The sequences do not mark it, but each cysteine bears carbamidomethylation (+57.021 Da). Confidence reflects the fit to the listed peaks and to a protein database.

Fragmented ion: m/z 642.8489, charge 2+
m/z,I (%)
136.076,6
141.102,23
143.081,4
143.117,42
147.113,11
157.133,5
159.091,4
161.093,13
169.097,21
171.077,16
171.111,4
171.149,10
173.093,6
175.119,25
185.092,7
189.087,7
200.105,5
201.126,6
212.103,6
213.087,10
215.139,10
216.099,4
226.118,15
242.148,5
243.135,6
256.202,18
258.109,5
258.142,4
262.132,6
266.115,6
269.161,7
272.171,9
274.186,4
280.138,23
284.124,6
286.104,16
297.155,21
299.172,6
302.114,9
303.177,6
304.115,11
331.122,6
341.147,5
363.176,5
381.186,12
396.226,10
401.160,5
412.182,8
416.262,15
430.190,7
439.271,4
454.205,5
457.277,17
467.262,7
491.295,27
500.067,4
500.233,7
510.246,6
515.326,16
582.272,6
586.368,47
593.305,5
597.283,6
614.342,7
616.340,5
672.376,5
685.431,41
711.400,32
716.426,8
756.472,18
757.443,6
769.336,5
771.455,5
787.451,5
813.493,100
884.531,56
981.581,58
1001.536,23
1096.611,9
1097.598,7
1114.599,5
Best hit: TSDPAGAVAVLQR [very strong, 99%]
Modified residues: none; Elemental formula: C54H93N17O19; Theoretical neutral mass: 1283.6834 Da; Precursor error: -0.1 ppm; Bonds covered: 11 of 12; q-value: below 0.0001; Order not shown by the fragments: T1-S2
Marked peaks: 813.493: y8, 981.581: y10, 884.531: y9, 586.368: y5, 143.117: internal AV-CO, 685.431: y6, 491.295: y10++, 175.119: y1, 141.102: internal PA-CO, 169.097: internal PA, 297.155: internal PAGA, 756.472: y7, 286.104: b3-H2O, 515.326: y4, 171.077: b2-H2O, 226.118: internal PAG, 416.262: y3, 161.093: a2, 304.115: b3, 396.226: internal PAGAV, 213.087: internal DP, 1096.611: y11, 467.262: internal PAGAVA, 185.092: internal DP-CO, 189.087: b2, 303.177: y2, 284.124: internal DPA, 299.172: internal AGAV, 341.147: internal DPAG, 242.148: internal LQ, 200.105: internal AGA, 171.111: internal AV

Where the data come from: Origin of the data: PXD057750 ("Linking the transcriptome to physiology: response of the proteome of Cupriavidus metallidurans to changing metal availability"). Species: Cupriavidus metallidurans CH34. The sample: medium: Tris-buffered mineral salt medium with sodium gluconate. Enzyme used for proteolysis: trypsin. Spectra were recorded on Orbitrap Exploris 480 using HCD fragmentation.